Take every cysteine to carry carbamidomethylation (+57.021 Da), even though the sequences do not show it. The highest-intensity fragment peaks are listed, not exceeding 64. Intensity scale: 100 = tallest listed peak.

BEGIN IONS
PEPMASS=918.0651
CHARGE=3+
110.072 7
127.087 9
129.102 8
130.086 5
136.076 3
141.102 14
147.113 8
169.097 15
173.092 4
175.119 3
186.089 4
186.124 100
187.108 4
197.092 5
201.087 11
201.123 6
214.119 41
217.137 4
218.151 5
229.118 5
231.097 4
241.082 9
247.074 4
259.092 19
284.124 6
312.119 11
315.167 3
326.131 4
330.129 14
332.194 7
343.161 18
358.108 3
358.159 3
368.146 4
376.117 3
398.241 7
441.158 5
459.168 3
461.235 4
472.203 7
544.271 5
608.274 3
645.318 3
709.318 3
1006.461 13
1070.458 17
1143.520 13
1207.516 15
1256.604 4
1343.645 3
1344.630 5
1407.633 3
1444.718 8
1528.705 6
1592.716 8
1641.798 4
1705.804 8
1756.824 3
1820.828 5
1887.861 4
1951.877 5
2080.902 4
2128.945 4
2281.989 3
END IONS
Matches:
1. NVEEAEEMDINASLHGNW[Trp->Kynurenin]TM[Oxidation]ENAK	0.85
2. another sequence or form	0.15
Precursor error: -0.6 ppm | Cleavages seen: 17 of 23 | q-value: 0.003
Fragment matches: [(110.07, "H immonium"), (129.10, "y1-H2O"), (130.09, "y1-NH3"), (147.11, "y1"), (173.09, "internal EA-CO"), (186.09, "internal NA"), (186.12, "a2"), (197.09, "b2-NH3"), (201.09, "internal EA"), (201.12, "y2-NH3"), (214.12, "b2"), (218.15, "y2"), (229.12, "internal VE"), (231.10, "internal EE-CO"), (241.08, "internal EE-H2O"), (247.07, "internal MD"), (259.09, "internal EE"), (312.12, "internal EEA-H2O"), (315.17, "a3"), (326.13, "b3-NH3"), (330.13, "internal EEA"), (332.19, "y3"), (343.16, "b3"), (358.11, "internal EMD-H2O"), (358.16, "internal VEE"), (376.12, "internal EMD"), (461.24, "y4"), (472.20, "b4"), (544.27, "y5-CH4SO"), (608.27, "y5"), (645.32, "y6-CH4SO"), (709.32, "y6"), (1006.46, "y9-CH4SO"), (1070.46, "y9"), (1143.52, "y10-CH4SO"), (1207.52, "y10"), (1256.60, "y11-CH4SO"), (1407.63, "y12"), (1528.71, "y14-CH4SO"), (1592.72, "y14"), (1641.80, "y15-CH4SO"), (1705.80, "y15"), (1756.82, "y16-CH4SO"), (1820.83, "y16"), (1887.86, "y17-CH4SO"), (1951.88, "y17"), (2080.90, "y18")]

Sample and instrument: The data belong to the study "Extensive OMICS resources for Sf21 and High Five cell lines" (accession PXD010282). Species in the dataset: Spodoptera frugiperda and Trichoplusia ni. The enzyme used for digestion was trypsin. Peaks come from MaxQuant's processed lists, in which most multiply charged fragments are given as 1+.